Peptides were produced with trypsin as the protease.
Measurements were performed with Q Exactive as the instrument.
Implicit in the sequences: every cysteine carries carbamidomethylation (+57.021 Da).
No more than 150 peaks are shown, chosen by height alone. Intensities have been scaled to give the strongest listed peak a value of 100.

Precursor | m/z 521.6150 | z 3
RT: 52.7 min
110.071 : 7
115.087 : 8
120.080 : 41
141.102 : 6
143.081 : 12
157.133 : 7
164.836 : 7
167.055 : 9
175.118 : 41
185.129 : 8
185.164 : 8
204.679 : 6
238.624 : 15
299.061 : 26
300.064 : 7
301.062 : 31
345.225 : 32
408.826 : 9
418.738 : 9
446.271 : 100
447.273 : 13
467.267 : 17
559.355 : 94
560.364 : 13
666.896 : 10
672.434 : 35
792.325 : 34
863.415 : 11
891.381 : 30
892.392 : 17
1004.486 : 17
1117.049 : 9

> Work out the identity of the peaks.
120.080 Imm-F, 175.118 y(1), 345.225 y(3), 446.271 y(4), 447.273 y(4) iso1, 559.355 y(5), 666.896 y(12)^2, 672.434 y(6), 792.325 b(7), 891.381 b(8), 892.392 b(8) iso1, 1004.486 b(9)

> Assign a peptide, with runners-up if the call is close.
DDNGRFSVLITGLR
Assignment confidence: 99%

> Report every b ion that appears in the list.
b7, b8 and b9.

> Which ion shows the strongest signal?
Identity of m/z 446.271: y(4) - the last 4 residues (TGLR), charge 1+.

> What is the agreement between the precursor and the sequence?
The error is +1.2 ppm, given a calculated m/z of 521.6144.

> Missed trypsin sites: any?
It contains 1, located after R5.